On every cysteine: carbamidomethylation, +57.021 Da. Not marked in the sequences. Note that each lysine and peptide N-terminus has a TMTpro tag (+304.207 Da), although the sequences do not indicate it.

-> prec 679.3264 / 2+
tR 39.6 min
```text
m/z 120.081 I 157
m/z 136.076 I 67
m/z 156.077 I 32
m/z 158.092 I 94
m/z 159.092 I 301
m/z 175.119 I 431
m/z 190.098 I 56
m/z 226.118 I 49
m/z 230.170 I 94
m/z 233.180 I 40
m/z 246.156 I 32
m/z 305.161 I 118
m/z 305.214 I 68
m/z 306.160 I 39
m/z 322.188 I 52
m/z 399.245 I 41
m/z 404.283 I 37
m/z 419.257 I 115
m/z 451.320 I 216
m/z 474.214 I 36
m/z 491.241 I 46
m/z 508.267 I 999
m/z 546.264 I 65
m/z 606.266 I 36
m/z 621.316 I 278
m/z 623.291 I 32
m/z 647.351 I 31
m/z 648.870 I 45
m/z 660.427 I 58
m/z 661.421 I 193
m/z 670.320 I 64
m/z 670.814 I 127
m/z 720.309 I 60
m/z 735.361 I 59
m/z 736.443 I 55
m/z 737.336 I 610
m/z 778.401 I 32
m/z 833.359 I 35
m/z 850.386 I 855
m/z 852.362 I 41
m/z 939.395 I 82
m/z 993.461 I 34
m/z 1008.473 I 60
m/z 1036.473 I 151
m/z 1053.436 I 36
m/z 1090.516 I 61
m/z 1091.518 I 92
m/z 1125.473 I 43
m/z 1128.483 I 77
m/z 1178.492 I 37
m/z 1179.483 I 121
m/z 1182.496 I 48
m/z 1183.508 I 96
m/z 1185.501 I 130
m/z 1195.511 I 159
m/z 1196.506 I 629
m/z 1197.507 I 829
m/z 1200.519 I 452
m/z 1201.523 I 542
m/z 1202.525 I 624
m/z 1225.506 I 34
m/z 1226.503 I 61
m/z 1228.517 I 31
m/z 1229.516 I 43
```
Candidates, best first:
  NSDNDWFR (almost certain)
Calculated monoisotopic mass: 1356.6383 Da | Precursor mass error: -0.1 ppm | Explained intensity: 47% | Bond coverage: 7 of 7 | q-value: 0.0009 | Order taken from the database: none
Matched peaks: {"immonium F": 120.081, "y1-NH3": 158.092, "immonium W": 159.092, "y1": 175.119, "y2-NH3": 305.161, "whole tag": 305.214, "y2": 322.188, "b1": 419.257, "y3-NH3": 491.241, "y3": 508.267, "y4-NH3": 606.266, "b3": 621.316, "y4": 623.291, "parent-H2O^2": 670.320, "parent-NH3^2": 670.814, "y5-NH3": 720.309, "b4": 735.361, "y5": 737.336, "b5-NH3": 833.359, "b5": 850.386, "y6": 852.362, "y7": 939.395, "a6": 1008.473, "b6": 1036.473}

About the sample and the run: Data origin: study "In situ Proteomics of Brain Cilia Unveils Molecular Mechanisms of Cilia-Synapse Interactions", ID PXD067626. Source species: Mus musculus. The sample: extract: streptavidin-enriched biotinylated proteins; fraction: fraction 4. Enzyme used for proteolysis: trypsin. Note that fragmentation was by HCD.